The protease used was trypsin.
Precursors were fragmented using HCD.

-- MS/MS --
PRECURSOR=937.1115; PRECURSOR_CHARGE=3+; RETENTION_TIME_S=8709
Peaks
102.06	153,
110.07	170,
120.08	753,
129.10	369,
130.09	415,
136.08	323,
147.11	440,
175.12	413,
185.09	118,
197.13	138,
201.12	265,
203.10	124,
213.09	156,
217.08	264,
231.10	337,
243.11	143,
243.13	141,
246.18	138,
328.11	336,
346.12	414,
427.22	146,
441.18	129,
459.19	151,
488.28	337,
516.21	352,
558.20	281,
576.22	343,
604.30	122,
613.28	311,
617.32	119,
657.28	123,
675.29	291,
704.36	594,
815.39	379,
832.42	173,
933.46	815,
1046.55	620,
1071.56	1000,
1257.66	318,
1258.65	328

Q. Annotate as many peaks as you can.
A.
ion	m/z
immonium E	102.06
immonium F	120.08
y1-H2O	129.10
y1-NH3	130.09
y1	147.11
int PS	185.09
int VT	201.12
a2	203.10
b2-H2O	213.09
int DT	217.08
b2	231.10
int NQ	243.11
int LE	243.13
y2	246.18
b3-H2O	328.11
b3	346.12
int QSEN	459.19
y4	488.28
b5-H2O	558.20
b5	576.22
int PSLEEG	613.28
y5	617.32
b6-H2O	657.28
b6	675.29
y6	704.36
y7-NH3	815.39
y7	832.42
y8	933.46
y9	1046.55

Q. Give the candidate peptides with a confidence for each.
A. TEDTEVTDFPSLEEGILTQSENQVK
Confidence: confident